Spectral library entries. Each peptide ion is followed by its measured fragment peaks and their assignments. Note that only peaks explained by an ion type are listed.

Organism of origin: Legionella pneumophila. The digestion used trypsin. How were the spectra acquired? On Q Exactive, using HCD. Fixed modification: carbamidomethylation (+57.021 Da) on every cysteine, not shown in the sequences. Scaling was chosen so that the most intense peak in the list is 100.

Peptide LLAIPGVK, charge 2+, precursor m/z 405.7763
129.10   3 y1-H2O
130.09   1 y1-NH3
147.11   3 y1
155.08   4 internal PG
157.13   4 internal LA-CO
185.13   3 internal LA
199.18   64 a2
227.18   19 b2
246.18   3 y2
254.15   12 internal PGV
298.21   6 b3
303.20   3 y3
367.23   1 internal IPGV
382.24   4 y4-H2O
400.26   100 y4
513.34   8 y5
584.38   51 y6
697.46   16 y7
ID confidence: confident

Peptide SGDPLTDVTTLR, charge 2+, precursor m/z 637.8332
145.06   17 b2
175.12   10 y1
183.15   42 internal PL-CO
185.09   5 internal DP-CO
197.13   5 internal LT-H2O
201.12   7 internal VT
211.14   27 internal PL
213.09   5 internal DP
215.14   7 internal LT
260.09   24 b3
312.19   8 internal PLT
326.17   5 internal DPL
357.14   9 b4
389.25   7 y3
427.22   9 internal DPLT
470.22   9 b5
490.30   16 y4
499.29   25 y9-H2O++
508.29   43 y9++
571.27   4 b6
589.37   27 y5
704.39   39 y6
805.44   100 y7
918.53   29 y8
1015.58   36 y9
ID confidence: confident

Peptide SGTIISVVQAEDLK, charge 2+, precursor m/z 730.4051
101.07   10 immonium Q
129.10   25 y1-H2O
130.09   9 y1-NH3
147.11   17 y1
228.10   28 b3-H2O
246.11   40 b3
260.20   14 y2
331.20   16 a4
341.18   54 b4-H2O
359.19   38 b4
375.22   13 y3
454.27   9 b5-H2O
575.30   15 y5
686.33   17 y6-NH3
703.36   17 y6
785.40   16 y7-NH3
802.43   40 y7
901.50   20 y8
988.53   100 y9
1101.62   54 y10
ID confidence: confident

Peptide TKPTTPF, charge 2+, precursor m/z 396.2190
120.08   11 immonium F
166.09   5 y1
212.14   5 b2-H2O
230.15   9 b2
263.14   100 y2
282.14   18 internal PTT-H2O
300.16   11 internal PTT
304.67   2 b6-H2O++
346.18   2 y3-H2O
364.19   5 y3
410.24   2 b4-H2O
428.25   3 b4
511.29   8 b5-H2O
512.27   2 b5-NH3
529.30   6 b5
562.29   3 y5
ID confidence: probable

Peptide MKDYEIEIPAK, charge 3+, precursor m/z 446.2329
102.06   16 immonium E
104.05   13 immonium M
129.10   23 y1-H2O
130.09   8 y1-NH3
136.08   22 immonium Y
141.10   7 internal PA-CO
147.11   27 y1
158.10   5 y3++
169.10   9 internal PA
183.15   3 internal IP-CO
200.14   5 y2-H2O
201.12   9 y2-NH3
211.14   3 internal IP
215.14   7 internal EI-CO
218.15   14 y2
225.12   3 internal EI-H2O
243.13   8 internal EI
244.13   3 internal KD
251.10   5 internal DY-CO
260.14   4 b2
279.10   4 internal DY
297.19   5 y3-H2O
315.20   100 y3
334.14   2 b5++
375.17   5 b3
408.14   7 internal DYE
428.29   23 y4
536.23   6 internal KDYE
538.23   3 b4
539.32   11 y5-H2O
557.33   22 y5
639.28   2 a5
649.26   2 b5-H2O
667.28   20 b5
670.41   8 y6
780.36   4 b6
909.40   5 b7
ID confidence: confident